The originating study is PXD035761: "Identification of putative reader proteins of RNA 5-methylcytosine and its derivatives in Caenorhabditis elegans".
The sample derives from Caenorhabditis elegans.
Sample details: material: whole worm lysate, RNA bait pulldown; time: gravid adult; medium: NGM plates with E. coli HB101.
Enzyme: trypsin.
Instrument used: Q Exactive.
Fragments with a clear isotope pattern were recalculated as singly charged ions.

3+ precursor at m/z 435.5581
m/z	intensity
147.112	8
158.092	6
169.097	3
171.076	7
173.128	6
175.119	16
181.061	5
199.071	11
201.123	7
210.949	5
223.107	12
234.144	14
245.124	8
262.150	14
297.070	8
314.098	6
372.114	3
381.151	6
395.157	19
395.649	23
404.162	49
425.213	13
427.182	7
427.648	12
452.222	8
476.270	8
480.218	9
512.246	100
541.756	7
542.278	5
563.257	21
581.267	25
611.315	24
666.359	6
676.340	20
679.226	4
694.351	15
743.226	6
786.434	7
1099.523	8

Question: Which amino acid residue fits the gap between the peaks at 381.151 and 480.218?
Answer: Observed 99.067, residue mass 99.068, matched to valine (V).

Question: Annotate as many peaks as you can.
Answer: y1 +R = 175.119; y2 +S = 262.150; y3 +Y = 425.213; y4 +S = 512.246; y5 +V = 611.315; b4 = 381.151; b5 +V = 480.218; b6 +T = 581.267; b7 +I = 694.351; y1-NH3 = 158.092; y2-NH3 = 245.124; b6-H2O = 563.257; b7-H2O = 676.340; a5 = 452.222; a7 = 666.359; int(VT-CO) = 173.128; int(VT) = 201.123

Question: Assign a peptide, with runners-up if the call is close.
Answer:
  AGDHVTIVSYSR (99%)

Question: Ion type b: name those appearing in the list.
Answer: b4, b5, b6 and b7.

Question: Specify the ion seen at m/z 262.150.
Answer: The identity of the m/z 262.150 peak is y2: the last 2 residues (SR), charge 1+.

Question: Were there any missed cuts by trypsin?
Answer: Zero missed sites.